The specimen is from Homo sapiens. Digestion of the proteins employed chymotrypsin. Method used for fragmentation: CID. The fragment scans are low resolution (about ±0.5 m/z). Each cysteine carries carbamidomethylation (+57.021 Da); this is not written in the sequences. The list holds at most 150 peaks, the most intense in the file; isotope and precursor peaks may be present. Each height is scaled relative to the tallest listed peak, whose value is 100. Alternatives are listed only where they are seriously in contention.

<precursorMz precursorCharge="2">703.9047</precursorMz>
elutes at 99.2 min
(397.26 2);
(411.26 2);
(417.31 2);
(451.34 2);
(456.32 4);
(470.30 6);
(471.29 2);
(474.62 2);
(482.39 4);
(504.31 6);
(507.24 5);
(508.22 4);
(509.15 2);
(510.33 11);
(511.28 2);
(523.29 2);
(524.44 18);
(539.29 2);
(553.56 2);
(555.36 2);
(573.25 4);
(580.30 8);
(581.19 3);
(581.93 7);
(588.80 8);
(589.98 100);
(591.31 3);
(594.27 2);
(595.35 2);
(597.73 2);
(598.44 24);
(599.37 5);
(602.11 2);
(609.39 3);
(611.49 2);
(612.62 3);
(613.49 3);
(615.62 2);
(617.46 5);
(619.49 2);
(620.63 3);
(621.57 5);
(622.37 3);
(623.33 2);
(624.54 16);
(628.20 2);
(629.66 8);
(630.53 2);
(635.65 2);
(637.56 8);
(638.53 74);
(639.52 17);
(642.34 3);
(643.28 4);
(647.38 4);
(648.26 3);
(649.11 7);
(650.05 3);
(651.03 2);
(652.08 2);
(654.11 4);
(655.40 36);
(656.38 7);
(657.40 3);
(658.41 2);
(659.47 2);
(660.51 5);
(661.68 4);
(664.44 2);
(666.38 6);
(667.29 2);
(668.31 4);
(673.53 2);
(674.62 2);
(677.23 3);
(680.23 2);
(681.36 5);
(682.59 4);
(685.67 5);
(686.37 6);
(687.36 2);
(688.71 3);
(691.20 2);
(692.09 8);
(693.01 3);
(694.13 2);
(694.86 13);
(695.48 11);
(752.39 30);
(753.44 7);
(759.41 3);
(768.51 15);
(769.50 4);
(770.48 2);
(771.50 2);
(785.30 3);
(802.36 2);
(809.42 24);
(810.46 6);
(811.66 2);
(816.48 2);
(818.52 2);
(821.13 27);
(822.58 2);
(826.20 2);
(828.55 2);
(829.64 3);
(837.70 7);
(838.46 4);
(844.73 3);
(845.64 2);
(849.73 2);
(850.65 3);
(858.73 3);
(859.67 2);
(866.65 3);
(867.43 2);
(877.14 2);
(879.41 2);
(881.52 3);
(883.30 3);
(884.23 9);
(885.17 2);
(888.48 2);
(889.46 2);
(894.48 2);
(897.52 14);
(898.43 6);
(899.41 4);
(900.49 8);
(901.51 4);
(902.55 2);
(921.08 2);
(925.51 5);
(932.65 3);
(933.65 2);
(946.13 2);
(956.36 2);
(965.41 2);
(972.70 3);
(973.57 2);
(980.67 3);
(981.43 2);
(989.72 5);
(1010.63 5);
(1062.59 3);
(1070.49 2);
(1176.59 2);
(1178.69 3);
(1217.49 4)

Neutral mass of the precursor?
Neutral mass: 1405.795 Da; formula: (m/z − 1.00728) × 2.

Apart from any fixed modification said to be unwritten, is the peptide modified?
Nope.

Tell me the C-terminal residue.
It is leucine or isoleucine (L/I).

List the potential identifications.
1. LDPALELGPRNVL | firm

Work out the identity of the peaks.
[(589.98, "y11^2"), (638.53, "b12^2 or y12-H2O^2"), (655.40, "y6"), (752.39, "b7"), (598.44, "y5"), (809.42, "b8"), (768.51, "y7"), (897.52, "y8"), (694.86, "p-H2O^2"), (510.33, "b5"), (656.38, "y6 iso1"), (753.44, "b7 iso1"), (898.43, "y8 iso1"), (810.46, "b8 iso1"), (1010.63, "y9"), (599.37, "y5 iso1"), (769.50, "y7 iso1"), (1062.59, "b10"), (1178.69, "y11"), (1176.59, "b11"), (888.48, "b9-H2O"), (397.26, "b4"), (511.28, "b5 iso1")]

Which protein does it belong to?
V-type proton ATPase subunit S1 (ATP6AP1, Q15904), residues 78 to 90.